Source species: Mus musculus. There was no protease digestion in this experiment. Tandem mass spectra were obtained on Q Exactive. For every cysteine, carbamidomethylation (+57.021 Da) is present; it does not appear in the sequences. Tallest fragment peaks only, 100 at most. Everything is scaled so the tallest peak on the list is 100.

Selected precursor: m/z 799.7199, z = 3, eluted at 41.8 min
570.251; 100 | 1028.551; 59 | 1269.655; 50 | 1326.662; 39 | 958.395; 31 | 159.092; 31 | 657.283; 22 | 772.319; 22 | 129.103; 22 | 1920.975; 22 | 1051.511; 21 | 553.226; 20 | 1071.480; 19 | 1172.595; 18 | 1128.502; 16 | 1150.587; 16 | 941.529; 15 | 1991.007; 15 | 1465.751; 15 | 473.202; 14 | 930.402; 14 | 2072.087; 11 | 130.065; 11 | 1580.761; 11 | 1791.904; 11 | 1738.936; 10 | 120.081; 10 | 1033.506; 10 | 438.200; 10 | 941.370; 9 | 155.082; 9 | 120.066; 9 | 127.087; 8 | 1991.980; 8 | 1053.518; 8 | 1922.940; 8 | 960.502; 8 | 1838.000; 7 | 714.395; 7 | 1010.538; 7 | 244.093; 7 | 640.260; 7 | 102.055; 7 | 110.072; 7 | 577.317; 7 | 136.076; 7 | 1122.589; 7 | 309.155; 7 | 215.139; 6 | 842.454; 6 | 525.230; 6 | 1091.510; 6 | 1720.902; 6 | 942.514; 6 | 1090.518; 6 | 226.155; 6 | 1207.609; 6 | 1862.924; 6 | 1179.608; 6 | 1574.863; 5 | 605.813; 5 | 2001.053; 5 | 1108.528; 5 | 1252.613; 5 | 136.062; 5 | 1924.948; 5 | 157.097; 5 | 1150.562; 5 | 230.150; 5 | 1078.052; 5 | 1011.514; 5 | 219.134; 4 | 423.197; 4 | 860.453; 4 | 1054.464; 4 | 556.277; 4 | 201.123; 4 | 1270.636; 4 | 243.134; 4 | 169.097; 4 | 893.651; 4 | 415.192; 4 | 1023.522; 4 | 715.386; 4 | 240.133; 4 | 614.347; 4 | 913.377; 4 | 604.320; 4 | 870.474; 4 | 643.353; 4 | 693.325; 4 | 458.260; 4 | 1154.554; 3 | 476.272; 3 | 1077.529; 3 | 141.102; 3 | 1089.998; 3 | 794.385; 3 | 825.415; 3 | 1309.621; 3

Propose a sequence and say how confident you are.
  NGKDQNDWIGPPNNNGVTKEVT, confident, 99%

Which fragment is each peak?
| m/z | ion |
|---|---|
| 102.055 | y1-H2O |
| 120.066 | y1 |
| 159.092 | imm(W) |
| 201.123 | y2-H2O |
| 219.134 | y2 |
| 309.155 | PPN internal |
| 415.192 | b4 |
| 423.197 | PPNN internal |
| 458.260 | y4-H2O |
| 476.272 | y4 |
| 577.317 | y5 |
| 640.260 | b6-NH3 |
| 657.283 | b6 |
| 715.386 | y7-H2O |
| 772.319 | b7 |
| 930.402 | a8 |
| 941.370 | b8-NH3 |
| 958.395 | b8 |
| 1054.464 | b9-NH3 |
| 1071.480 | b9 |
| 1089.998 | b20++ |
| 1128.502 | b10 |
| 1172.595 | y11 |
| 1252.613 | y12-NH3 |
| 1269.655 | y12 |
| 1309.621 | y13-NH3 |
| 1326.662 | y13 |